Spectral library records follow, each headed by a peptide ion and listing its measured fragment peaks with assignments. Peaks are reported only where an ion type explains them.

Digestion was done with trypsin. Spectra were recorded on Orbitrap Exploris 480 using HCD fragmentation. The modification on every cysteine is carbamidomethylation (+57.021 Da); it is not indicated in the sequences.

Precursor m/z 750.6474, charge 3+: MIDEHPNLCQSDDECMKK
```
110.071:416 [immonium H]
129.102:503 [y1-H2O]
130.086:126 [y1-NH3]
133.043:217 [immonium C(cam)]
147.112:191 [y1]
212.103:80 [internal PN]
217.137:999 [a2]
245.132:154 [b2]
267.109:77 [internal EH]
275.208:106 [y2]
360.159:65 [b3]
382.135:200 [internal DEH]
406.247:72 [y3]
495.219:58 [internal IDEH]
566.278:90 [y4]
598.264:93 [a5]
626.259:143 [b5]
695.320:111 [y5]
804.324:73 [y13-NH3^2]
810.346:156 [y6]
812.839:245 [y13^2]
837.354:96 [b7]
881.369:97 [y14^2]
922.447:58 [a8]
925.375:155 [y7]
945.891:70 [y15^2]
950.439:176 [b8]
994.400:133 [y8-H2O]
1003.403:382 [y16^2]
1012.404:412 [y8]
1059.946:214 [y17^2]
1110.464:93 [b9]
1123.439:129 [y9-NH3]
1140.465:133 [y9]
1300.494:91 [y10]
1624.674:174 [y13]
```
Conf.: 0.99

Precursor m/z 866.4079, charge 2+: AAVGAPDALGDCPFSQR
```
115.086:27 [a2]
141.102:21 [internal AP-CO]
143.081:45 [b2]
157.097:39 [internal VG]
169.097:55 [internal AP]
175.118:38 [y1]
185.092:13 [internal PD-CO]
213.086:87 [internal PD]
226.118:12 [internal GAP]
228.134:80 [internal AVG]
242.150:33 [b3]
271.176:50 [a4]
284.124:146 [internal APD]
299.171:191 [b4]
303.177:20 [y2]
325.186:90 [internal VGAP]
342.213:145 [a5]
355.159:16 [internal APDA]
370.207:110 [b5]
390.209:46 [y3]
397.207:45 [internal PDAL]
454.229:15 [internal PDALG]
537.273:12 [y4]
569.255:39 [internal PDALGD]
582.287:14 [b7]
617.302:15 [y5-NH3]
634.329:139 [y5]
653.326:18 [b8]
672.800:27 [y12-H2O^2]
681.807:315 [y12^2]
717.326:25 [y13^2]
766.409:12 [b9]
794.359:272 [y6]
909.385:82 [y7]
966.407:509 [y8]
1079.491:202 [y9]
1150.527:207 [y10]
1265.555:97 [y11]
1344.594:20 [y12-H2O]
1345.584:29 [y12-NH3]
1362.607:999 [y12]
1433.640:50 [y13]
1490.664:147 [y14]
1589.734:13 [y15]
```
Conf.: 0.99

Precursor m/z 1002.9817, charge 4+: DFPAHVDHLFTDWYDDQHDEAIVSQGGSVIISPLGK
```
120.081:318 [immonium F]
136.076:152 [immonium Y]
185.129:110 [internal AI]
204.134:246 [y2]
216.098:168 [internal SQ]
235.107:288 [a2]
414.270:778 [y4]
460.207:148 [b8^2]
501.302:873 [y5]
516.749:131 [b9^2]
568.251:128 [b5]
590.279:122 [b10^2]
614.389:452 [y6]
698.321:230 [b12^2]
727.470:739 [y7]
826.539:243 [y8]
828.680:151 [b20^3]
829.012:293 [b20^3+i]
852.356:548 [b21^3]
970.590:274 [y10]
1027.611:859 [y11]
1111.971:108 [b18-NH3^2]
1120.484:113 [b18^2]
1155.678:157 [y12]
1242.703:277 [y13]
1269.529:171 [b21-NH3^2]
1278.030:999 [b21^2]
1280.601:127 [b11]
1334.568:981 [b22^2]
1375.588:124 [b23-NH3^2]
1384.109:468 [b23^2]
1418.607:137 [b24-H2O^2]
1427.630:106 [b24^2]
```
Conf.: 0.99